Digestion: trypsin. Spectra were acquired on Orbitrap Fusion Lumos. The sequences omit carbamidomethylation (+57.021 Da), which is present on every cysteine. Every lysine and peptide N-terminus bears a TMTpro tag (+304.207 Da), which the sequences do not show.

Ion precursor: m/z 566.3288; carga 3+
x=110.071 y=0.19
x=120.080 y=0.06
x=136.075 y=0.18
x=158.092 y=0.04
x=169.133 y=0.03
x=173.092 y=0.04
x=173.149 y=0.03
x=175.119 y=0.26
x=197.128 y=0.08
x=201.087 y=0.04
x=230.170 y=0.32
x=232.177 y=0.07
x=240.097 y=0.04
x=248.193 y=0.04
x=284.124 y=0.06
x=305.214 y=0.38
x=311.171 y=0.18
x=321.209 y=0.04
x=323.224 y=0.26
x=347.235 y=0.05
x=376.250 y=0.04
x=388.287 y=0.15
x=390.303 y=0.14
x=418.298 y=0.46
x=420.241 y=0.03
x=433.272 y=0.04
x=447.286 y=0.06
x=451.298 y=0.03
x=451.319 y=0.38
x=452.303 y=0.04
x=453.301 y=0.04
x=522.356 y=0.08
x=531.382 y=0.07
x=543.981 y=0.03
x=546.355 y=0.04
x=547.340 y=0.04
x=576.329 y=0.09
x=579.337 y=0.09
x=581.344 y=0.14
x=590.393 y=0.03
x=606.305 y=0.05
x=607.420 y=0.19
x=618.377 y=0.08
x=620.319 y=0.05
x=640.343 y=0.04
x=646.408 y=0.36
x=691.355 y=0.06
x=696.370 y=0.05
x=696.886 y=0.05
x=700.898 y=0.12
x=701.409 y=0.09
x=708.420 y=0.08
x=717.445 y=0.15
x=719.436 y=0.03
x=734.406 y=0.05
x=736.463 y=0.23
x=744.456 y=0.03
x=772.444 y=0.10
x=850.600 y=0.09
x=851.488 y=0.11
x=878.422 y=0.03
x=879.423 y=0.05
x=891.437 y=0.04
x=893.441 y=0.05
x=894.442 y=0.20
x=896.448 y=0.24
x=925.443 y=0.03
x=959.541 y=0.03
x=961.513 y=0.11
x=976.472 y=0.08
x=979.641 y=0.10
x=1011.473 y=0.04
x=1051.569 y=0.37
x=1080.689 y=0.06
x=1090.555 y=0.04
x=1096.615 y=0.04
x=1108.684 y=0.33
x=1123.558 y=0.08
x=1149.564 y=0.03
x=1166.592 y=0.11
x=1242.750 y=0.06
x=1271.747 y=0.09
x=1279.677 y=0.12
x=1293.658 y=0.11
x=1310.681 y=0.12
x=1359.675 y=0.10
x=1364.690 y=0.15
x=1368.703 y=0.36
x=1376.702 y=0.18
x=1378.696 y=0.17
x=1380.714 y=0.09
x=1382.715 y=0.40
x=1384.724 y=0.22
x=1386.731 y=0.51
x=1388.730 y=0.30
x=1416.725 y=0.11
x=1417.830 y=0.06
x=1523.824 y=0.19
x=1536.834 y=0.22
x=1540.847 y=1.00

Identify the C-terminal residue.
Residue: arginine (R).

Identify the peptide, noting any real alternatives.
LIDAEDEKR
Est. probability: 0.99

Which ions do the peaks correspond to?
418.298: b1, 305.214: tag ion, 1051.569: y6, 646.408: b3, 175.119: y1, 736.463: y3, 607.420: y2, 717.445: b4, 390.303: a1, 1279.677: y8, 1166.592: y7, 851.488: y4, 961.513: b6, 531.382: b2, 158.092: y1-NH3, 1090.555: b7, 640.343: y8 2+, 590.393: y2-NH3, 719.436: y3-NH3, 1149.564: y7-NH3

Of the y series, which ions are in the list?
y1, y2, y3, y4, y6, y7 and y8.